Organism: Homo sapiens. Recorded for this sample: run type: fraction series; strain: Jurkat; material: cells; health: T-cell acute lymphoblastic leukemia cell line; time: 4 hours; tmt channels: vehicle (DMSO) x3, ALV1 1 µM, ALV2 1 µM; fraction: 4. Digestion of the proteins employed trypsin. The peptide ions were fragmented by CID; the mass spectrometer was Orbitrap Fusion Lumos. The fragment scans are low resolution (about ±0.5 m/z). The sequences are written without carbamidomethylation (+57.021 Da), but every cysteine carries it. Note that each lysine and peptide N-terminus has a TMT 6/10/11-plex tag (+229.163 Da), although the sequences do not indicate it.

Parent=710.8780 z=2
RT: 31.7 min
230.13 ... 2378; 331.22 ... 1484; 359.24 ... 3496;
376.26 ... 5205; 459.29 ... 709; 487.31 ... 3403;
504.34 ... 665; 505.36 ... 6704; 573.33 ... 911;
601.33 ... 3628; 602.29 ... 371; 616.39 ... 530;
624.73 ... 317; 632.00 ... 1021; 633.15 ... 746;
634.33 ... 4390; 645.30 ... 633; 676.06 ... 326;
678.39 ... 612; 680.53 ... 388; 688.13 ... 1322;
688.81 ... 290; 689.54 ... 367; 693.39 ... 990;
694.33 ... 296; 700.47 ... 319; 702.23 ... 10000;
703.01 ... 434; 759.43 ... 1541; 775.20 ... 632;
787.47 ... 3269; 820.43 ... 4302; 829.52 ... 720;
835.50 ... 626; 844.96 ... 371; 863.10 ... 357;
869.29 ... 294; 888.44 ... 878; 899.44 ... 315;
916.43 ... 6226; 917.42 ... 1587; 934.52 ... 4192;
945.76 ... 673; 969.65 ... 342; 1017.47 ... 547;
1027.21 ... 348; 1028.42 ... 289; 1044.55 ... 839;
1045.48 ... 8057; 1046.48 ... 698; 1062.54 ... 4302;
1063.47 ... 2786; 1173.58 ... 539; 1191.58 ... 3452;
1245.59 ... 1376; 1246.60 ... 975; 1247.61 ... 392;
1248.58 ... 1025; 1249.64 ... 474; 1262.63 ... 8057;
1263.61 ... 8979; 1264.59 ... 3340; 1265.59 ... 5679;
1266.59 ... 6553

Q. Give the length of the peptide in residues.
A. It has 7 residues.

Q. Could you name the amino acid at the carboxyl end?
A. Lysine (K).

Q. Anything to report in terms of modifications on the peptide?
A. No, none.

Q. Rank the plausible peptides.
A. EQNWEEK
Confidence: 99%
Lower-ranked matches: none

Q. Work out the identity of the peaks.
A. 376.26: y1, 505.36: y2, 634.33: y3, 820.43: y4, 934.52: y5, 1062.54: y6, 359.24: b1, 487.31: b2, 601.33: b3, 787.47: b4, 916.43: b5, 1045.48: b6, 616.39: y3-H2O, 1044.55: y6-H2O, 899.44: b5-NH3, 331.22: a1, 459.29: a2, 573.33: a3, 759.43: a4, 888.44: a5, 1017.47: a6, 702.23: precursor-H2O++, 602.29: b3 13C, 1046.48: b6 13C, 1063.47: y6 13C

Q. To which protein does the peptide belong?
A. Spindle and centriole-associated protein 1 (SPICE1, Q8N0Z3), residues 576 to 582.

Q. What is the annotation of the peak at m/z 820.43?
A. The peak at m/z 820.43 is assigned to y4, which represents the last 4 residues (WEEK), charge 1+.

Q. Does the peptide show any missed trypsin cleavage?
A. There are none.